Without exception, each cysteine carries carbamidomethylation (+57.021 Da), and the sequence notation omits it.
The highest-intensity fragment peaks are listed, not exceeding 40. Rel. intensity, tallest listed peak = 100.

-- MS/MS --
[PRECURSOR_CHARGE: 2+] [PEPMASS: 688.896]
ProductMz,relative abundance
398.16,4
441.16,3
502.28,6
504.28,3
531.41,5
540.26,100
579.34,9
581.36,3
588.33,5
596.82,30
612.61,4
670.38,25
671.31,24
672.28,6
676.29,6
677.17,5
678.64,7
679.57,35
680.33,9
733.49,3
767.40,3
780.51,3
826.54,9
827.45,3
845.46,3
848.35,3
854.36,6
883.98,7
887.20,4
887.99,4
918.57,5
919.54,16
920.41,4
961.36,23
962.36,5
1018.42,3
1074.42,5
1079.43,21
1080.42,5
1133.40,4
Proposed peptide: LALPQSDASLLSR[Label:13C(6)] - possible
Measured neutral mass: 1375.777 Da
Ions assigned: y10++ 540.26; y5 581.36; y11++ 596.82; precursor-H2O++ 679.57; y7 767.40; y8 854.36; y10 1079.43; y10 M+1 1080.42

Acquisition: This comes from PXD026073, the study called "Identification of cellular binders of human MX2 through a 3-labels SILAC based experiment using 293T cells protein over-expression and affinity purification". The sample analysed here came from Homo sapiens. Conditions of this sample: strain: 293T; material: cell lysate; extract: streptavidin affinity purification. The proteins were cleaved with trypsin. Which instrument? LTQ Orbitrap Velos. Fragment m/z values are accurate only to about 0.5.